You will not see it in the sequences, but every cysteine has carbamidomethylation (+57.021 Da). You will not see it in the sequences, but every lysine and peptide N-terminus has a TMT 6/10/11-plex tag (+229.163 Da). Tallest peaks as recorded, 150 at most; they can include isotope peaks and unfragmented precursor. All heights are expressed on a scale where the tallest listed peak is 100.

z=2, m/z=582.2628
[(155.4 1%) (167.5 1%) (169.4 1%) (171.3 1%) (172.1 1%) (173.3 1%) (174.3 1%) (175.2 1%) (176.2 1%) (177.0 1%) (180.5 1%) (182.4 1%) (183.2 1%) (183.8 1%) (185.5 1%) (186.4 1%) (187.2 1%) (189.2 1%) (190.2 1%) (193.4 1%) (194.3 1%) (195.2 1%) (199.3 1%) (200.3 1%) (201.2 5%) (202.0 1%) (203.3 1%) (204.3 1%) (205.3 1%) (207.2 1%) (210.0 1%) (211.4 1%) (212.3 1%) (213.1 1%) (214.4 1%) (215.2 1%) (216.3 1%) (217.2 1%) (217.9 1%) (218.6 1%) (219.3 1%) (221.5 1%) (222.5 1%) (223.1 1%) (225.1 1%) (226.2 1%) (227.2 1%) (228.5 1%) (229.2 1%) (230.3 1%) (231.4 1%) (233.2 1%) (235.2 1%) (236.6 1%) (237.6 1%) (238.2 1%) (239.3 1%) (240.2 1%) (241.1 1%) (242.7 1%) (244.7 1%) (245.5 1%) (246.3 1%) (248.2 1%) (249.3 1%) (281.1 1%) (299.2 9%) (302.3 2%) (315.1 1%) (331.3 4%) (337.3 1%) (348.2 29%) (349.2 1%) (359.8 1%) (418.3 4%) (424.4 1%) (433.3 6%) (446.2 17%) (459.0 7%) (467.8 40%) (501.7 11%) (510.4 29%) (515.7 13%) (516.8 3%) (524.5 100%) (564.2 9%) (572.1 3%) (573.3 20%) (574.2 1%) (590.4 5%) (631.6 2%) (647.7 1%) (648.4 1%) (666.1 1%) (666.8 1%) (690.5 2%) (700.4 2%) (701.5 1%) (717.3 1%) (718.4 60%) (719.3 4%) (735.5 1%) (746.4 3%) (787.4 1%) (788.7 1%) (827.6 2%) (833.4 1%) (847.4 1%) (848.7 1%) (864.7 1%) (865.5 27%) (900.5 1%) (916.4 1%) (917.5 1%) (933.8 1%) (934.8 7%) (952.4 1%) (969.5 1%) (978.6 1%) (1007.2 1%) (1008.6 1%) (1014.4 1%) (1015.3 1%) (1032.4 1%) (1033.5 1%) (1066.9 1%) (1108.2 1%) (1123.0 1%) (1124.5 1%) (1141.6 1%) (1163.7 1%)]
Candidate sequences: {"TSDGQFS[+79.9663]L": 0.99}
Modifications: phosphorylation on S7; Elemental formula: C44[13C]4H76N10[15N]O20P; Precursor error: +0.0 ppm; Cleavages seen: 5 of 7; Organism: Homo sapiens
Peak identities: 299.2 -> y2, 446.2 -> y3, 746.4 -> y6, 331.3 -> b1, 418.3 -> b2, 590.4 -> b4, 718.4 -> b5, 865.5 -> b6, 201.2 -> y2-H3PO4, 348.2 -> y3-H3PO4, 467.8 -> b7-H3PO4++, 573.3 -> prec-H2O++, 719.3 -> b5 13C

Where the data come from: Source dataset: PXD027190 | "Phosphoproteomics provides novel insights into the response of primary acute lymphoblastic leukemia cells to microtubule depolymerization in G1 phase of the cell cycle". The sample under study is from Homo sapiens. Conditions of this sample: strain: ALL-5 primary acute lymphoblastic leukemia cells; material: cells (G1 phase, elutriated); health: acute lymphoblastic leukemia; medium: Iscove's Modified Dulbecco's Medium with supplements; extract: phosphopeptide enriched (TiO2 and Fe-NTA). enzyme=trypsin. Spectra from Orbitrap Fusion Lumos. Fragment masses are of low resolution, good to about 0.5 m/z.